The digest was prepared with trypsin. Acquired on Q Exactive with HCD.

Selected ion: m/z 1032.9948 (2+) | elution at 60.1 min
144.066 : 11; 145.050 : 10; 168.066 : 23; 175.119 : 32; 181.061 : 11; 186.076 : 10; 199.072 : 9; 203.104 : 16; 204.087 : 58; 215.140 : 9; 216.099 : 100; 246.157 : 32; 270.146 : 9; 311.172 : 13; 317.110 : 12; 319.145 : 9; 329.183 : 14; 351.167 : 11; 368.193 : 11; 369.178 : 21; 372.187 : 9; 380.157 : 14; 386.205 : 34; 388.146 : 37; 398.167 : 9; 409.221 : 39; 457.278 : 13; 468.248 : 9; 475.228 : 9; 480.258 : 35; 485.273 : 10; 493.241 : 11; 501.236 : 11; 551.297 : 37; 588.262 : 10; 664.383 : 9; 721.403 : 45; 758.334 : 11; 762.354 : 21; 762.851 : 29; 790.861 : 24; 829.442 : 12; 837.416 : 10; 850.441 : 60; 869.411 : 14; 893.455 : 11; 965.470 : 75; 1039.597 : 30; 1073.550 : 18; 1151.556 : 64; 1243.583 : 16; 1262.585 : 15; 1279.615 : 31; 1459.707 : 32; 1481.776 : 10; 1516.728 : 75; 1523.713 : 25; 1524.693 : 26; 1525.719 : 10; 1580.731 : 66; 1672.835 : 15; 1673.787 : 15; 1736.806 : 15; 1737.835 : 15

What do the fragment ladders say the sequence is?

The precursor sits at m/z 1032.9948 with charge 2+, so the neutral mass is 2063.975 Da.

y series | from C-terminus | start H2O + H+ (19.018):
y1 175.119: +156.101 = R
y2 246.157: +71.038 = A
y3 409.221: +163.064 = Y
y4 480.258: +71.037 = A
y5 551.297: +71.039 = A
y6 664.383: +113.086 = L/I
y7 721.403: +57.020 = G
y8 850.441: +129.038 = E
y9 965.470: +115.029 = D
y10 1151.556: +186.086 = W
y11 1279.615: +128.059 = Q
y13 1523.713: +244.098 = a gap (could be M(+15.99) + P, in either order)
y14 1580.731: +57.018 = G
y16 1736.806: +156.075 = a gap (could be G + V, in either order)
Spacing between the final y ion and MH+: 328.18 = residues left unassigned

For the b series, read from the N-terminus and start from a proton (1.007):
b2 216.099: +215.092 = a gap (could be N + T, or Q + S, in either order)
b3 329.183: +113.084 = L/I
b4 386.205: +57.022 = G
b5 485.273: +99.068 = V

Sequence with mass gaps: [gap 215.092]LGVG[gap 244.098]QWDEGLAAYAR. L is written for L/I.

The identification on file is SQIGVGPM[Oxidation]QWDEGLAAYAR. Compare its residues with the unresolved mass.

SQ accounts for the 215.092 gap (calc. 215.091).
PM[Oxidation] accounts for the 244.098 gap (calc. 244.088).
Calculated mass 2063.973 Da; observed 2063.975 Da.

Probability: 0.99
Peak assignments: 175.119: y1, 199.072: b2-NH3, 216.099: b2, 246.157: y2, 311.172: b3-H2O, 329.183: b3, 368.193: b4-H2O, 369.178: b4-NH3, 386.205: b4, 409.221: y3, 457.278: a5, 468.248: b5-NH3, 480.258: y4, 485.273: b5, 551.297: y5, 664.383: y6, 721.403: y7, 762.354: y13++, 762.851: y13++ isotope, 790.861: y14++, 850.441: y8, 965.470: y9, 1151.556: y10, 1262.585: y11-NH3, 1279.615: y11, 1459.707: y13-CH4SO, 1516.728: y14-CH4SO, 1523.713: y13, 1580.731: y14, 1736.806: y16